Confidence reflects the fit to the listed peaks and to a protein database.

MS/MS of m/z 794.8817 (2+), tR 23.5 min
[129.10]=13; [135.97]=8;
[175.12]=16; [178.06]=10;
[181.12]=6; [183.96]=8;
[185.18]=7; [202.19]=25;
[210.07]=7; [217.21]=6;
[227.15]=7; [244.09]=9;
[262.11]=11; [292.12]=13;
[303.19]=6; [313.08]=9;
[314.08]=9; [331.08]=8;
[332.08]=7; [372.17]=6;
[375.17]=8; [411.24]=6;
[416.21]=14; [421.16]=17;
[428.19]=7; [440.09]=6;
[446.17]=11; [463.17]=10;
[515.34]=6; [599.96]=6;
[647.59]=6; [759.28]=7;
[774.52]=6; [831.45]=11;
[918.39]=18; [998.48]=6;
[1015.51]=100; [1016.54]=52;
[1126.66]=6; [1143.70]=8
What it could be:
* NSEDQPSGGTTVLQR: 99%
PTMs: none
Precursor error: -0.0 ppm
Intensity explained: 64%
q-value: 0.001
Protein: Angiomotin (Amot, A0A0G2JX94)
Residues: 3-17
Species: Rattus norvegicus
Observed mass: 1587.749 Da
Residues whose order the peaks leave open: N1-S2, G9-T11, L13-Q14
Fragment ions: y1+ (175.12); y3+ (416.21); y4+ (515.34); y7+ (774.52); y8+ (831.45); y9+ (918.39); y10+ (1015.51); y11+ (1143.70); b2+ (202.19); b3+ (331.08); b4+ (446.17); y10-NH3+ (998.48); y11-NH3+ (1126.66); b2-H2O+ (183.96); b3-H2O+ (313.08); b3-NH3+ (314.08); b4-H2O+ (428.19); y10+ isotope (1016.54)

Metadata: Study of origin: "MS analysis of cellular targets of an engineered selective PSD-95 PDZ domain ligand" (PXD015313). In terms of species, the sample is from Rattus norvegicus. Sample details: strain: Sprague-Dawley; material: brain lysate pull-down; extract: streptavidin pull-down, in-gel tryptic digest. The protease used was trypsin. Acquired on Orbitrap Fusion Lumos with HCD. Low-resolution MS/MS; allow 0.5 m/z on fragment masses.